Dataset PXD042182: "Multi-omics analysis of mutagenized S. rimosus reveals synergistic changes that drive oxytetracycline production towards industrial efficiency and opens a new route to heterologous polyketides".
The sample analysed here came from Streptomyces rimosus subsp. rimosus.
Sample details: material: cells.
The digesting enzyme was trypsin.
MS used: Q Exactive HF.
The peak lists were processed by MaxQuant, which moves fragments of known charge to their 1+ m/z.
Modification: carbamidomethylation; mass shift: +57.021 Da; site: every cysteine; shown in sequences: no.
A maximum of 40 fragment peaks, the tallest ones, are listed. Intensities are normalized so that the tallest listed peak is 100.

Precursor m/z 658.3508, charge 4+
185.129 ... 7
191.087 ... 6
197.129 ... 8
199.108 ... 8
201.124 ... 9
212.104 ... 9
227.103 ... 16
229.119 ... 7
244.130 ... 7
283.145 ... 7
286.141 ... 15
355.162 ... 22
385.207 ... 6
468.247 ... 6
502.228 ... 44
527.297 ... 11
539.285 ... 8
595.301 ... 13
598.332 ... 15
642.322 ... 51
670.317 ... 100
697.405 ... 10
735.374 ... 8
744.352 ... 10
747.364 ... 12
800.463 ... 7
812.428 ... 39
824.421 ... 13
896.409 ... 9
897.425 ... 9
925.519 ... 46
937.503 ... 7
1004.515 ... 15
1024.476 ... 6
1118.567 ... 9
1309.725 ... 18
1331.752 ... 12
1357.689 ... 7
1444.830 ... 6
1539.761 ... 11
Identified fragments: 527.30 (y5); 598.33 (y6 +A); 697.41 (y7 +V); 812.43 (y8 +D); 925.52 (y9 +I); 1309.73 (y13); 502.23 (b4); 670.32 (b6 +PA); 896.41 (b8 +PE); 1024.48 (b9 +Q); 747.36 (b14^2+); 642.32 (a6); 185.13 (internal LA); 199.11 (internal EP-28); 201.12 (internal DL-28); 227.10 (internal EP); 229.12 (internal DL); 286.14 (internal IGD); 355.16 (internal PEQ); 385.21 (internal GDLV); 468.25 (internal PEQL); 539.29 (internal PEQLA)
Sequence: RSEEPAPEQLAIGDLVIDVAGHSVK - 0.90
Modified residues: none
Elemental formula: C114H188N32O39
Mass error: +1.1 ppm
Matched intensity: 74%
Cleavages seen: 11 of 24
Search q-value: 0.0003
From protein: DNA-binding response regulator MtrA (mtrA, A0ABY3Z6S1)
Location: 119-143
Species: Streptomyces rimosus
Precursor neutral mass: 2629.374 Da
Stretches of unproven order: R1-E4, P5-A6, P7-E8, L10-I12, G13-D14, L15-V16, G21-K25